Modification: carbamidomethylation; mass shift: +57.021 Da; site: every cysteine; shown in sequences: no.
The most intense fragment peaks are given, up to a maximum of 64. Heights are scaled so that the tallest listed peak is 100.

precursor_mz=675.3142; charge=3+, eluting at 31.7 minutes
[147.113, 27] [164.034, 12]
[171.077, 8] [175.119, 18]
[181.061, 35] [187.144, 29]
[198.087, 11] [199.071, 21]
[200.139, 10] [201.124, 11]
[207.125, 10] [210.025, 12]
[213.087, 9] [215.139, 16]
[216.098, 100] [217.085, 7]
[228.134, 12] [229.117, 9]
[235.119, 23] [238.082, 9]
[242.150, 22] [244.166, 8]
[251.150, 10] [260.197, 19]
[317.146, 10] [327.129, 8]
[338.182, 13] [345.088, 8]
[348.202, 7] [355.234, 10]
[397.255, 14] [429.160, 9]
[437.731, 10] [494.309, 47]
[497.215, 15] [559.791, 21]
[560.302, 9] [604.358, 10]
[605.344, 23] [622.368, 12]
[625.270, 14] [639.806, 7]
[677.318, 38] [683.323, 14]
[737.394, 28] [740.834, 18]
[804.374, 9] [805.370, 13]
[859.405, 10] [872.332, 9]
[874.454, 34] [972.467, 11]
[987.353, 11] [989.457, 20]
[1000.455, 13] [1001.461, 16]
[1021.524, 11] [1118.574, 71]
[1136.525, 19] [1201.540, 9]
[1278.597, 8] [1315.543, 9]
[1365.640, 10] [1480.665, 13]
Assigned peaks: 216.098: b2, 1118.574: y9, 494.309: y4, 874.454: y7, 737.394: y6, 147.113: y1, 605.344: y5-NH3, 235.119: int. PH, 559.791: y9^2, 199.071: b2-NH3, 260.197: y2, 740.834: y12^2, 497.215: int. PFHD, 683.323: y11^2, 397.255: y3, 625.270: int. PFHDQ, 1480.665: y12, 622.368: y5, 228.134: int. NL, 201.124: int. LD-CO, 198.087: b2-H2O, 1021.524: y8, 1365.640: y11, 317.146: b3, 200.139: int. NL-CO, 437.731: y7^2, 207.125: int. PH-CO, 251.150: int. HL, 229.117: int. LD, 1278.597: y10, 348.202: int. PHL, 639.806: y10^2
Match: SQTNLDSCPFHDQPHLK
Confidence in the match: almost certain, 99%
Not ruled out: none
Molecular formula: C86H130N26O29S
Calculated monoisotopic mass: 2022.9218 Da
Explained intensity: 60%
Bonds covered: 14 of 16
Protein match: Uncharacterized protein (JEQ12_004284, A0A6P9FQW5)
Position in protein: 103-119
Organism: Ovis aries
Precursor neutral mass: 2022.921 Da
Residues the ladder does not order: S1-Q2, N4-L5

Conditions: The sample was sourced from Ovis aries. Label-free shotgun proteomics of sperm from tropically adapted hair rams classified as high or low semen freezability based on the loss of post-thaw motility. Each ram contributed two pooled sperm samples, from odd- and even-numbered collection days, each run in technical duplicate. The aim was to find proteins linked to sperm cryotolerance. Conditions of this sample: strain: hair sheep. The sample was digested using trypsin. The instrument used was Q Exactive Plus.